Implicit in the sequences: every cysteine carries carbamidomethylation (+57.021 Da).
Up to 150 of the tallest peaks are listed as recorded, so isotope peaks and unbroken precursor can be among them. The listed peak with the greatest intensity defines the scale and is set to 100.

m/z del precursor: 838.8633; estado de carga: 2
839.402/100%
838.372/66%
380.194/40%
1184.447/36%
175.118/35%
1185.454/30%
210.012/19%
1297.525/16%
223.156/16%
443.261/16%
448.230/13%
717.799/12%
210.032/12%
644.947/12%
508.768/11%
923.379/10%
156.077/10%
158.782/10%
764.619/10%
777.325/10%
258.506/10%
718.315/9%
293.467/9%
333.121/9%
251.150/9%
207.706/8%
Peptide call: IEHICTSDNWMDR [probable, 90%]
Elemental formula: C69H105N21O24S2; Explained intensity: 38%; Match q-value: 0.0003; Protein match: Epididymal secretory protein E3-beta (EDDM3B, P56851); Position in protein: 76-88; Precursor neutral mass: 1675.712 Da
Peak labels: [(380.194, "b3"), (1184.447, "y9"), (175.118, "y1"), (1185.454, "y9 13C"), (1297.525, "y10"), (223.156, "int. HI-CO"), (717.799, "y11^2"), (923.379, "y7"), (251.150, "int. HI")]

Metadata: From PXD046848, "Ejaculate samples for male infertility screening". Sample source (organism): Homo sapiens. Sample details: material: seminal plasma; clinical group: healthy normozoospermic fertile. enzyme=trypsin. Which instrument? Q Exactive HF.